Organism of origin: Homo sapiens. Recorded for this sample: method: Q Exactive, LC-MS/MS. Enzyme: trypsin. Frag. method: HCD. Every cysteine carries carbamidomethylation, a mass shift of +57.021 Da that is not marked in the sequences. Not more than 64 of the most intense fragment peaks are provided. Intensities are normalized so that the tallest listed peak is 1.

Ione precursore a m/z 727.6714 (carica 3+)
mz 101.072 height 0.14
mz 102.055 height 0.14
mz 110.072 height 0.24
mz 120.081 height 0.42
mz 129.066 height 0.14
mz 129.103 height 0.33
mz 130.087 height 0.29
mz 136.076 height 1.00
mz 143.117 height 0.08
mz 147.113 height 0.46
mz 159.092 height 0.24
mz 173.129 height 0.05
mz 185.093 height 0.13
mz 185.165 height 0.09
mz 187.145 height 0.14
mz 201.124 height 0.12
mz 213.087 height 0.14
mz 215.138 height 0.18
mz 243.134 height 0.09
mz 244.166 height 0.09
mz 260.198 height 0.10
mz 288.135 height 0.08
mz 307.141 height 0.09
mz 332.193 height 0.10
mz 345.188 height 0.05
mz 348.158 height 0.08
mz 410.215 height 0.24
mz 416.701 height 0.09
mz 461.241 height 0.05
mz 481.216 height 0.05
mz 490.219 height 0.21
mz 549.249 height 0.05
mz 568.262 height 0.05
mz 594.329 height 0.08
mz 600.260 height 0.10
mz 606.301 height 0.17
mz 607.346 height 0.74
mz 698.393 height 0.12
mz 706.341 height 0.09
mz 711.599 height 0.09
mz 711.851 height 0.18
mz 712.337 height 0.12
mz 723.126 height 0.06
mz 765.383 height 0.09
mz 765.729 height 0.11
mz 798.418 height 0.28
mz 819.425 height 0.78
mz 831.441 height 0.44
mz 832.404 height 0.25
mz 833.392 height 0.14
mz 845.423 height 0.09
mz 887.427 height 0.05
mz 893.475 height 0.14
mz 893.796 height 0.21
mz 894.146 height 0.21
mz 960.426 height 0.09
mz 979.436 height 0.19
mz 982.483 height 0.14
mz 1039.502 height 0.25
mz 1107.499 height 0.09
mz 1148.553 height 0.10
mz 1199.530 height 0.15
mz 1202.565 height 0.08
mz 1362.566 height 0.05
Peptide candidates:
#1 TSRFGGPEM[Oxidation]YGYPDPSYLK [high, 99%]
Elemental formula: C99H141N23O31S; Precursor mass error: +1.8 ppm; Matched intensity: 59%; Precursor neutral mass: 2179.992 Da
Ions assigned:
mz,ion
102.055,imm. E
120.081,imm. F
129.103,y(1)-H2O
130.087,y(1)-NH3
136.076,imm. Y
147.113,y(1)
185.093,int(PS)
213.087,int(PD)
260.198,y(2)
345.188,b(3)
348.158,int(PSY)
410.215,y(7)²⁺
416.701,b(8)²⁺
461.241,int(PSYL)
481.216,b(9)-H2O²⁺
490.219,b(9)²⁺
600.260,b(11)²⁺
606.301,b(6)
607.346,y(5)
706.341,prec-CH4SO³⁺
819.425,y(7)
832.404,b(8)
979.436,b(9)
982.483,y(8)
1039.502,y(9)
1199.530,b(11)
1202.565,y(10)
1362.566,b(12)